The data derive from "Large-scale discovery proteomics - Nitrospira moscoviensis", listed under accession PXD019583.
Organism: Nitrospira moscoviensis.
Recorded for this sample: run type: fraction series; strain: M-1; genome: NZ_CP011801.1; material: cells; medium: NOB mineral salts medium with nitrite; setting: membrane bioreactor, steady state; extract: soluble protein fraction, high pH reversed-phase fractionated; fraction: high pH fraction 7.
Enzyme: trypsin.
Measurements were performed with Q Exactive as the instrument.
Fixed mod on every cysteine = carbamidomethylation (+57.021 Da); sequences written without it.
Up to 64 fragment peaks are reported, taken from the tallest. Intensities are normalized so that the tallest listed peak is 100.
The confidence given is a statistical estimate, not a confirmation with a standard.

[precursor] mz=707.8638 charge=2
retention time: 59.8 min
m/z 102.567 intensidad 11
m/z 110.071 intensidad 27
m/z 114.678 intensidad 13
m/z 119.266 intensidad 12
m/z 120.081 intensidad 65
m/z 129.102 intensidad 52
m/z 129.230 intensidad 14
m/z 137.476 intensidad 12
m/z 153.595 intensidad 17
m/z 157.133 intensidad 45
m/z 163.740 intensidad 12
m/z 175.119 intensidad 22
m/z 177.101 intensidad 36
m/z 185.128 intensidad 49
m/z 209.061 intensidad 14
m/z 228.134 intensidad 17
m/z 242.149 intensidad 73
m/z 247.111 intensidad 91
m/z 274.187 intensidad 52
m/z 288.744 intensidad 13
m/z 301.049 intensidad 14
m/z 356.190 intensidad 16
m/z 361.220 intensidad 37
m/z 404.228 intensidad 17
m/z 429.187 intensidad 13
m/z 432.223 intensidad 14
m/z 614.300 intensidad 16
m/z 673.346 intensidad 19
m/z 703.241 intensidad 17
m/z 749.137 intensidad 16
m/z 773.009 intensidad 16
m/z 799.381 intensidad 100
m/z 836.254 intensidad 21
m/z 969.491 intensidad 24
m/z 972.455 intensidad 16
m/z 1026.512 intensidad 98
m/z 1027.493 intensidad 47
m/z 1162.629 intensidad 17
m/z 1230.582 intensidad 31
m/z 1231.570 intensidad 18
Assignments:
m/z 247.111: y2
m/z 614.300: y5
m/z 799.381: y7
m/z 969.491: y9
m/z 1026.512: y10
m/z 185.128: b2
m/z 242.149: b3
m/z 157.133: a2
m/z 228.134: internal GGL
m/z 356.190: internal GLGQ
m/z 120.081: immonium F
Best hit: LAGFGGLGQRPNPM (0.99)
Modifications: none | Matched intensity: 49% | Source protein: Uncharacterized protein (NITMOv2_1768, A0A0K2GB67) | Location: 160-173 | Species: Nitrospira moscoviensis | Specificity: one end was not made by the enzyme